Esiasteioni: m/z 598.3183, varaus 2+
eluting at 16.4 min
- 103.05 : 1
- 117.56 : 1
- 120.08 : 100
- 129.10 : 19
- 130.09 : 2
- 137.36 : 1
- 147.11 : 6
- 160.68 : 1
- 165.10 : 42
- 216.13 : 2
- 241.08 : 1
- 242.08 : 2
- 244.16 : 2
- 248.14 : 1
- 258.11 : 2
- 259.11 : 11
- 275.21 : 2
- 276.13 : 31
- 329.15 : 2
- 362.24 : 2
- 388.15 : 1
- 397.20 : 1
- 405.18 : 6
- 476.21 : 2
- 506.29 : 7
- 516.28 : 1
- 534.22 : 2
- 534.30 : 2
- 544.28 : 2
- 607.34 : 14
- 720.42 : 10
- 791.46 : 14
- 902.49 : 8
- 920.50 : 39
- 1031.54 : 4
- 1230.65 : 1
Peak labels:
| m/z | ion |
|---|---|
| 120.08 | imm. F |
| 129.10 | y1-H2O |
| 130.09 | y1-NH3 |
| 147.11 | y1 |
| 216.13 | internal SK |
| 248.14 | a2 |
| 258.11 | internal QE |
| 259.11 | b2-NH3 |
| 275.21 | y2 |
| 276.13 | b2 |
| 329.15 | internal QEA |
| 362.24 | y3 |
| 388.15 | b3-NH3 |
| 405.18 | b3 |
| 476.21 | b4 |
| 506.29 | y5 |
| 607.34 | y6 |
| 720.42 | y7 |
| 791.46 | y8 |
| 902.49 | y9-H2O |
| 920.50 | y9 |
Top hit: FQEALTGSSKK
Match probability: 99%
Not ruled out: none
Modified residues: none
Molecular formula: C52H86N14O18
Calculated mass: 1194.6245 Da
Explained intensity: 81%
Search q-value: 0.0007
From protein: CRAL-TRIO domain-containing protein (PCOR1329_LOCUS52114, A0ABN9UVL2)
Residues the ladder does not order: F1-Q2, G7-S8

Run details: Sampled organism(s): Prorocentrum donghaiense. Conditions of this sample: material: cells (field phytoplankton); setting: coastal sea, dinoflagellate bloom area; extract: tryptic peptides, high-pH reversed-phase fraction. The protease here was trypsin. Tandem mass spectra were obtained on Q Exactive HF by means of HCD fragmentation.